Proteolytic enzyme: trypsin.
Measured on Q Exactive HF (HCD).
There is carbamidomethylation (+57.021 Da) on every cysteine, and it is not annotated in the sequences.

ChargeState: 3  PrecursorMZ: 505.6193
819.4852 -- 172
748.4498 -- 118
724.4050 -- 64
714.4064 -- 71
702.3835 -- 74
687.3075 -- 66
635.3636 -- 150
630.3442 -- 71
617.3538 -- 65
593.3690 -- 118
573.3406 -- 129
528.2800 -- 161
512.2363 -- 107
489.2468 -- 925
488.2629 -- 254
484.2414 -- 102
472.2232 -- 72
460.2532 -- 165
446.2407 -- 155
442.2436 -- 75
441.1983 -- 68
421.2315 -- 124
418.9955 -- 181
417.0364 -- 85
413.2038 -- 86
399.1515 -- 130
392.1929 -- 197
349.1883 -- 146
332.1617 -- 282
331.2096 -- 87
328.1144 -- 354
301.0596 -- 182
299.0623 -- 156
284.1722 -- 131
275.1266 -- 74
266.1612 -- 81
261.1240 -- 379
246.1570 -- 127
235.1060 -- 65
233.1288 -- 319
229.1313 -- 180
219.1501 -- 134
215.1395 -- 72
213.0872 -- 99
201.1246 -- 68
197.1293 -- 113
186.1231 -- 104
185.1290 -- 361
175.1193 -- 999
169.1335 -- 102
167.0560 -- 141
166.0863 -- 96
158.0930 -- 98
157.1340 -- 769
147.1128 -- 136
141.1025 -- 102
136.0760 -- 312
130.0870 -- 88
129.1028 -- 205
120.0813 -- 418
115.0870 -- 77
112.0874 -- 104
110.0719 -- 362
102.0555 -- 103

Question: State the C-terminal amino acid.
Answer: Residue: lysine (K).

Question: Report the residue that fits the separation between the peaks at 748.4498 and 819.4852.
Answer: A difference of 71.0354 is observed; it matches alanine (A), residue mass 71.0371.

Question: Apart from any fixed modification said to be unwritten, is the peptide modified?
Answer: Negative.

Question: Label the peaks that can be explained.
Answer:
imm H 110.0719
y1-H2O 129.1028
y1-NH3 130.0870
y1 147.1128
a2 157.1340
b2 185.1290
y2-H2O 266.1612
y2 284.1722
internal-PDD 328.1144
internal-APDD 399.1515
y3 421.2315
internal-PDDI 441.1983
internal-PDDIA 512.2363
y5-H2O 617.3538
y11^2 630.3442
y5 635.3636
y6 748.4498
y7 819.4852

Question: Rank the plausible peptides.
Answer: AIAPDDIAITLHHK
Confidence: 0.90

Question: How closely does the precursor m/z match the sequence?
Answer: Referenced to the computed m/z of 505.6157, the error is +7.1 ppm.

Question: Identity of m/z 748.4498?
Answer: m/z 748.4498 = y6; the last 6 residues (ITLHHK), charge 1+.